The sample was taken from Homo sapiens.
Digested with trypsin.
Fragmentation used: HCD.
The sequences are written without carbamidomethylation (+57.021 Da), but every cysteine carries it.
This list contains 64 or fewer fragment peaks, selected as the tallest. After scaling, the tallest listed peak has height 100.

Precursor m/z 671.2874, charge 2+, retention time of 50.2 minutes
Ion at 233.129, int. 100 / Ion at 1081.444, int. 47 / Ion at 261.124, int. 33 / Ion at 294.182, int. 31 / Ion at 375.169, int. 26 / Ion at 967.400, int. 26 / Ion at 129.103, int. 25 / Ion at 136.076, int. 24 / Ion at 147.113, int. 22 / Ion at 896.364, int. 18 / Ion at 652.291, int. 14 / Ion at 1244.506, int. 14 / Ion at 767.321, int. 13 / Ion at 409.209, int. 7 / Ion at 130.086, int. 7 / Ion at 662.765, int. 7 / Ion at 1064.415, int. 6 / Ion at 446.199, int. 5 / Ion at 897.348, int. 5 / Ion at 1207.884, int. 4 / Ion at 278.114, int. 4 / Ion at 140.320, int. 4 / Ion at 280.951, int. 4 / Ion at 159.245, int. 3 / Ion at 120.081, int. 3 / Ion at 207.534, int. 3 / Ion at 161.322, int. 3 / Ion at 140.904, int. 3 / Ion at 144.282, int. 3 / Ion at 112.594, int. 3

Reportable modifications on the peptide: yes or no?
Yes, as follows: deamidation on N9.

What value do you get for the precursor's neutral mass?
1340.560 Da. Working: subtract the proton mass 1.00728 from the m/z, then multiply by 2.

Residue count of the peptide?
Residues: 11.

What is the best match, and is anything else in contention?
1. PYNAEDNEN[+0.9840]FK [firm]

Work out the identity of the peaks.
imm F (120.081); y1-H2O+ (129.103); y1-NH3+ (130.086); imm Y (136.076); y1+ (147.113); a2+ (233.129); b2+ (261.124); internal YN (278.114); y2+ (294.182); b3+ (375.169); y3+ (409.209); b4+ (446.199); y5+ (652.291); parent-NH3++ (662.765); y6+ (767.321); y7+ (896.364); y8+ (967.400); y9-NH3+ (1064.415); y9+ (1081.444); y10+ (1244.506)

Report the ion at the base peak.
Peak m/z 233.129 -> a2+: the first 2 residues (PY), charge 1+, minus CO.

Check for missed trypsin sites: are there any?
No site was missed.